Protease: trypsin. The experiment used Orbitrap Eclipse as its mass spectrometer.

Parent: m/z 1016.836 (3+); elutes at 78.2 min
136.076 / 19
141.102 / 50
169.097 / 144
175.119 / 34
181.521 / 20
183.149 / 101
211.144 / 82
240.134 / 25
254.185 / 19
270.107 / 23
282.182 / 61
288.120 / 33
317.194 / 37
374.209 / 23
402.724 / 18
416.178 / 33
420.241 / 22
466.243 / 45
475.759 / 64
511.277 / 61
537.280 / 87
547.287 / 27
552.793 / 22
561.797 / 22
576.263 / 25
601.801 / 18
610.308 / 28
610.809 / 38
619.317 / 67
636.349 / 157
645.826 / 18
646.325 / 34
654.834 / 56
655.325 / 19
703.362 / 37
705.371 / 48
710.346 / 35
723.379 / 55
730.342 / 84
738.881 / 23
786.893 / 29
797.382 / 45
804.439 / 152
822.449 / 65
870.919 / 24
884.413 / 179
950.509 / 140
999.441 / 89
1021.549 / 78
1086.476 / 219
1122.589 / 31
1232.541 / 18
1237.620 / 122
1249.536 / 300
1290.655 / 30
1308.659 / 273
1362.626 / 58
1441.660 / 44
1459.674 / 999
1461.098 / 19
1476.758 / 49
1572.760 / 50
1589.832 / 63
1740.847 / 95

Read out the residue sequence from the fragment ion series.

The 3+ precursor at m/z 1016.836 corresponds to a neutral mass of 3047.486 Da.

y ions read from the C-terminal end; the starting point is water plus a proton (19.018):
y1 175.119: +156.101 = R
y3 317.194: +142.075 = perhaps A + A
y5 547.287: +230.093 = possibly E + T, or M + V (order not shown)
y6 710.346: +163.059 = Y
y7 797.382: +87.036 = S
y8 884.413: +87.031 = S
y9 999.441: +115.028 = D
y10 1086.476: +87.035 = S
y11 1249.536: +163.060 = Y
y12 1362.626: +113.090 = L/I
y13 1459.674: +97.048 = P
y14 1572.760: +113.086 = L/I
y16 1740.847: +168.087 = possibly A + P (order not shown)
The gap from the last y ion to the whole peptide (MH+) is 1307.65, which corresponds to a gap of unknown composition

Take a proton (1.007) as the start and read the b series from the N-terminus:
b? 466.243: +465.236 = a gap of unknown composition
b? 537.280: +71.037 = A
b? 636.349: +99.069 = V
b? 723.379: +87.030 = S
b? 822.449: +99.070 = V
b? 950.509: +128.060 = Q
b? 1021.549: +71.040 = A
b? 1122.589: +101.040 = T
b? 1237.620: +115.031 = D
b? 1308.659: +71.039 = A
b? 1476.758: +168.099 = possibly A + P (order not shown)
b? 1589.832: +113.074 = L/I

Reading, N- to C-terminus: {465.236}AVSVQATDA{168.099}LPLYSDSSY{230.093}{142.075}R (unresolved stretches are given as masses). L = Leu or Ile.

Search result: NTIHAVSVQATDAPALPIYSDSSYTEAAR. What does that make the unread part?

465.236 = NTIH (calculated 465.234)
168.099 = PA (calculated 168.090)
230.093 = TE (calculated 230.090)
142.075 = AA (calculated 142.074)
Peptide mass: 3047.484 Da (calculated).

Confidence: 0.99
Fragment matches: 175.119 = y(1) +R, 317.194 = y(3) +AA, 547.287 = y(5) +TE, 710.346 = y(6) +Y, 797.382 = y(7) +S, 884.413 = y(8) +S, 999.441 = y(9) +D, 1086.476 = y(10) +S, 1249.536 = y(11) +Y, 1362.626 = y(12) +I, 1459.674 = y(13) +P, 730.342 = y(13)(2+), 1572.760 = y(14) +L, 786.893 = y(14)(2+), 1740.847 = y(16) +PA, 870.919 = y(16)(2+), 466.243 = b(4), 537.280 = b(5) +A, 636.349 = b(6) +V, 723.379 = b(7) +S, 822.449 = b(8) +V, 950.509 = b(9) +Q, 475.759 = b(9)(2+), 1021.549 = b(10) +A, 511.277 = b(10)(2+), 1122.589 = b(11) +T, 561.797 = b(11)(2+), 1237.620 = b(12) +D, 619.317 = b(12)(2+), 1308.659 = b(13) +A, 654.834 = b(13)(2+), 703.362 = b(14)(2+) +P, 1476.758 = b(15) +A, 738.881 = b(15)(2+), 1589.832 = b(16) +L, 1441.660 = y(13)-18, 705.371 = b(7)-18, 804.439 = b(8)-18, 402.724 = b(8)-18(2+), 552.793 = b(11)-18(2+), 610.308 = b(12)-18(2+), 1290.655 = b(13)-18, 645.826 = b(13)-18(2+), 646.325 = b(13)-17(2+), 141.102 = internal-AP-28, 169.097 = internal-AP, 183.149 = internal-LP-28, 211.144 = internal-LP, 240.134 = internal-APA, 270.107 = internal-ATD-18, 282.182 = internal-PAL, 288.120 = internal-ATD, 374.209 = internal-PIY, 416.178 = internal-QATD, 136.076 = Imm-Y, 610.809 = b(12)-18(2+) iso1